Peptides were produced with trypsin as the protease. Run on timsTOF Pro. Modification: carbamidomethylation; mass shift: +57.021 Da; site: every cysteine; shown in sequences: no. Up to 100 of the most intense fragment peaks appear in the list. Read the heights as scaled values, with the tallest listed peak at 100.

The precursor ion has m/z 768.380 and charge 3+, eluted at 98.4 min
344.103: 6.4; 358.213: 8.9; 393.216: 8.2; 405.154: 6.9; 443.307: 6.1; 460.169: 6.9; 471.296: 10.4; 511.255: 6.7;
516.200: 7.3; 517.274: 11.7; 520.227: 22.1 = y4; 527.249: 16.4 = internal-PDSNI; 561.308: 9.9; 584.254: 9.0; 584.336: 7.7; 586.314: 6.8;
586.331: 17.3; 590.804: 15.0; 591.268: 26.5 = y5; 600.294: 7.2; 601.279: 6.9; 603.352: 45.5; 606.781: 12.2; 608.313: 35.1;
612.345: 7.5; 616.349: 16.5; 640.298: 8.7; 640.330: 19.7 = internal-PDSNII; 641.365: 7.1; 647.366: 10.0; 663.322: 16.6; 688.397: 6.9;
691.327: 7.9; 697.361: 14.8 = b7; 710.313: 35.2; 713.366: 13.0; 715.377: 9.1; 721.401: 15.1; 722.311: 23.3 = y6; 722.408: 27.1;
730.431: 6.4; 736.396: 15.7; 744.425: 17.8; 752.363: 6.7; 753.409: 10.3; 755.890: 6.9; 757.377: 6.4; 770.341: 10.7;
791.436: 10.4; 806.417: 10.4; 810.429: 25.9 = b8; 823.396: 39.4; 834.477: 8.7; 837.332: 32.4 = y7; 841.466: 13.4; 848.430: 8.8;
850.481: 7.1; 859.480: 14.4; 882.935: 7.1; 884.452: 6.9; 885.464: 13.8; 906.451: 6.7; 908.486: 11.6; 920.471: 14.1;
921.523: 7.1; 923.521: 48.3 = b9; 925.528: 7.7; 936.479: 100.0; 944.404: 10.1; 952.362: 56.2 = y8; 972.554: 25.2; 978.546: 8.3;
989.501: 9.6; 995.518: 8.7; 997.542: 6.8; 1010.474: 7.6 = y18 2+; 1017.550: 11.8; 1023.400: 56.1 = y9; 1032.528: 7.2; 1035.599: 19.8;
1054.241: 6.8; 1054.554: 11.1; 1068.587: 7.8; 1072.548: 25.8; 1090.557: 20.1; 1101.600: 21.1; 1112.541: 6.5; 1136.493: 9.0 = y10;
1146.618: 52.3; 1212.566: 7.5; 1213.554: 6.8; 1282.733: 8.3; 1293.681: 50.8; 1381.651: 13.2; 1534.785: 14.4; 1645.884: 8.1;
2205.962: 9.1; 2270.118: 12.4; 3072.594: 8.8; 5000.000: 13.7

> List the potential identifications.
LGIPDSNIILMLADDMACNAR (99%)